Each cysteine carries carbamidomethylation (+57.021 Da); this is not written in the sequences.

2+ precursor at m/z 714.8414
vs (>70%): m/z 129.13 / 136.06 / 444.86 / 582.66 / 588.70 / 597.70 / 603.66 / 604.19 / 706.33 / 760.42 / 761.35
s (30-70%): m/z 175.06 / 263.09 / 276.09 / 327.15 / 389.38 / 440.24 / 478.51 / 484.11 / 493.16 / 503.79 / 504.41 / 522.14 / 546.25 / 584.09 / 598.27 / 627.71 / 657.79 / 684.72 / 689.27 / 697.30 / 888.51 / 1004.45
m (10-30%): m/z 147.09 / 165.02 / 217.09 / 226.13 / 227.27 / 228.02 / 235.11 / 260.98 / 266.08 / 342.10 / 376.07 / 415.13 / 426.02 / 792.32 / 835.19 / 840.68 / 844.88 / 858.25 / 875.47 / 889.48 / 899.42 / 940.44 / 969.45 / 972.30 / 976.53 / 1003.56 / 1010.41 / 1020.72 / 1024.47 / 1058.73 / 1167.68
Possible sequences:
#1 FDYDKAGQVETR	firm, 99%
Modified residues: none; Intensity explained: 29%; Backbone bonds with an ion: 9 of 11; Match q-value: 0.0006; Precursor neutral mass: 1427.668 Da
Ion assignments: y8++ 444.86; y7+ 760.42; imm Y 136.06; y10++ 584.09; y6+ 689.27; y2+ 276.09; y8+ 888.51; y1+ 175.06; y4+ 504.41; b2+ 263.09; y9+ 1003.56; a2+ 235.11; b3+ 426.02; y8+ 13C 889.48; b9+ 1024.47

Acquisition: The specimen is from Arabidopsis thaliana. Sample conditions: material: seedlings (2-week-old); extract: anti-GFP immunoprecipitate. Digested with trypsin. Instrument | Orbitrap Fusion. Fragment tolerance: 0.5 m/z.